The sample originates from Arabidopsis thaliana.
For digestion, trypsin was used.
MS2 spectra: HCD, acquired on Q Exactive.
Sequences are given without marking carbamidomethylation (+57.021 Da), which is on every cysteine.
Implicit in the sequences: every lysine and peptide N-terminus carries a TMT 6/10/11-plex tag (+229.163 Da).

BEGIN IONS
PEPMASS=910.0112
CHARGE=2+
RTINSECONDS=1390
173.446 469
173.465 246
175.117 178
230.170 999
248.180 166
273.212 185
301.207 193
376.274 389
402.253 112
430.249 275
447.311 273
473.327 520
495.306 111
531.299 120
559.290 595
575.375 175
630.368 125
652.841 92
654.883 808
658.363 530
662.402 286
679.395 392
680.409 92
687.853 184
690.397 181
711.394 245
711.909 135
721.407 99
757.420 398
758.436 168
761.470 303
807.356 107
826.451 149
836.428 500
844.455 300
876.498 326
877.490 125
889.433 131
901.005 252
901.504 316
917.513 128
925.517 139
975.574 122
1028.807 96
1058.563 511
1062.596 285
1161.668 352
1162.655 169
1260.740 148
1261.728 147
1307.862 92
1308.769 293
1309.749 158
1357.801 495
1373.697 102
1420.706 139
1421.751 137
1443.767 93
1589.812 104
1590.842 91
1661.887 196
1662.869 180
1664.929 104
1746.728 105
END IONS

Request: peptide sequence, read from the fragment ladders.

Neutral mass 1818.008 Da (precursor m/z 910.0112, 2+).

y fragments, read from the C-terminus, starting with one water and one proton (19.018):
y1 376.274: +357.256 = K(+229.16)
y2 447.311: +71.037 = A
y3 575.375: +128.064 = Q
y4 662.402: +87.027 = S
y5 761.470: +99.068 = V
y6 876.498: +115.028 = D
y7 975.574: +99.076 = V
y8 1062.596: +87.022 = S
y9 1161.668: +99.072 = V
y10 1260.740: +99.072 = V
What remains between the final y ion and the whole peptide (MH+)? 558.28 = residues not identified by this step

b ladder (N-terminus first), start = proton (1.007):
b1 301.207: +300.200 = A with the terminal +229.16
b2 430.249: +129.042 = E
b3 559.290: +129.041 = E
b4 658.363: +99.073 = V
b5 757.420: +99.057 = V
b6 844.455: +87.035 = S
b8 1058.563: +214.108 = a gap (could be D + V, in either order)
b? 1443.767: +385.204 = residues not identified by this step
Mass difference, last b ion to MH+ minus H2O: 357.24 = K(+229.16)

The peptide that matches is AEEVVSVDVSQAK, with a calculated mass of 1818.014 Da.

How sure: 99%
Ions assigned:
intact tag 230.170
b3 559.290
b4 658.363
b8 1058.563
b5 757.420
y1 376.274
y9 1161.668
y6 876.498
parent-NH3^2 901.504
y5 761.470
b6 844.455
y4 662.402
y8 1062.596
b2 430.249
y2 447.311
parent-H2O^2 901.005
b1 301.207
a1 273.212
y3 575.375
b6-H2O 826.451
y10 1260.740
b7-H2O 925.517
a4 630.368
y7 975.574
a3 531.299
a2 402.253
b12 1443.767